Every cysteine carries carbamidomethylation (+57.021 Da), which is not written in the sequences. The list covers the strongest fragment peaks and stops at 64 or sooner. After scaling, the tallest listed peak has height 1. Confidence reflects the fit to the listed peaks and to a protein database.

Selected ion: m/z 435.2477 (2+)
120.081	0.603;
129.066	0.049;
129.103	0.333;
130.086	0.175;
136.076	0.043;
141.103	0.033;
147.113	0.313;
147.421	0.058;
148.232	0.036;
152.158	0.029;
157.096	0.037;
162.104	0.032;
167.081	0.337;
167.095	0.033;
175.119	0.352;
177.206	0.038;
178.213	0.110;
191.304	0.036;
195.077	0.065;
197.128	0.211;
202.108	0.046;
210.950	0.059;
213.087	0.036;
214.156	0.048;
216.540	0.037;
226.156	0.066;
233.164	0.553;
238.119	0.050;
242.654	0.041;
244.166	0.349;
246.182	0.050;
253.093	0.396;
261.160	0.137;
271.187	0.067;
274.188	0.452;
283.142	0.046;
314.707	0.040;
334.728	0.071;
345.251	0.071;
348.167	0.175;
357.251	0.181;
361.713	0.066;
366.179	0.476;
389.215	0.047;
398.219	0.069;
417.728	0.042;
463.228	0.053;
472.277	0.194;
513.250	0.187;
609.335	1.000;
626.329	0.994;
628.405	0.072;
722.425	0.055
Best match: FLHDLPK (confidence 99%)
Modifications: none; Molecular formula: C42H64N10O10; Calculated mass: 868.4807 Da; Mass error: +0.2 ppm; Matched intensity: 68%; Precursor neutral mass: 868.481 Da; Residues the ladder does not order: none
Annotated peaks: imm(F) = 120.081, y1-18 = 129.103, y1-17 = 130.086, y1 = 147.113, y2-18 = 226.156, a2 = 233.164, y2 = 244.166, int(HD) = 253.093, b2 = 261.160, y3 = 357.251, y6^2 = 361.713, int(LHD) = 366.179, b3 = 398.219, int(HDLP) = 463.228, y4 = 472.277, b4 = 513.250, y5 = 609.335, b5 = 626.329, y6 = 722.425

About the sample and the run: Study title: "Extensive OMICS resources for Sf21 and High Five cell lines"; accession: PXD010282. The study covers Spodoptera frugiperda and Trichoplusia ni. Experimental condition: strain: High Five; material: cells; extract: tryptic peptides, high pH reversed-phase prefractionated; method: MaxQuant Andromeda peak list, HCD FTMS. Digestion enzyme: trypsin. These are deconvoluted peaks, so an ion of higher charge, the precursor included, can appear at its 1+ m/z.